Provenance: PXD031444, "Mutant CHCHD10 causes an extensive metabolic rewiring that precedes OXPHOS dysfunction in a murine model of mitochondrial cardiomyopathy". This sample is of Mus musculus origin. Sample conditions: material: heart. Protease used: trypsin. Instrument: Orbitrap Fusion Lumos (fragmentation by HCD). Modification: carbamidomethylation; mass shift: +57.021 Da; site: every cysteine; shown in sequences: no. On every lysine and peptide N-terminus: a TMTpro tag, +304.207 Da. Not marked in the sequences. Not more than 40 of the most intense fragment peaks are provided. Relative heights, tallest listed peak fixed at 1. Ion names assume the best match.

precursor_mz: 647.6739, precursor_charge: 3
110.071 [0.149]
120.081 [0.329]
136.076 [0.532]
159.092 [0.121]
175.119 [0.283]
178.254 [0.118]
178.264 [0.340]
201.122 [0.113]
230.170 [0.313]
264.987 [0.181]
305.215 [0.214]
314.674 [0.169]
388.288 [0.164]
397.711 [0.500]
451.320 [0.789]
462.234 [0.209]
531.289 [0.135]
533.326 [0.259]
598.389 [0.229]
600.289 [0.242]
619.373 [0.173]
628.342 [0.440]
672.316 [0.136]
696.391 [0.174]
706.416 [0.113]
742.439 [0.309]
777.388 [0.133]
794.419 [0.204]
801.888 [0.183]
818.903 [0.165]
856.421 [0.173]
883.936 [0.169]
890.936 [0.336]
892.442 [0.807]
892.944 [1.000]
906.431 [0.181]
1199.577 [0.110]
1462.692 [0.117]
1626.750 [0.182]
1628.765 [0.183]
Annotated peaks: 451.32 y1, 598.39 y2, 742.44 y4, 794.42 b4, 397.71 b4^2, 462.23 b5^2, 1199.58 b7, 600.29 b7^2, 672.32 b9^2, 1462.69 y10-18, 777.39 b4-17, 906.43 b5-17, 120.08 imm. F, 305.22 cleaved tag
Interpretation: RMSDEFEGSFK, probability 99%
Backbone bonds with an ion: 5 of 10; Taxon: Mus musculus; Measured neutral mass: 1940.000 Da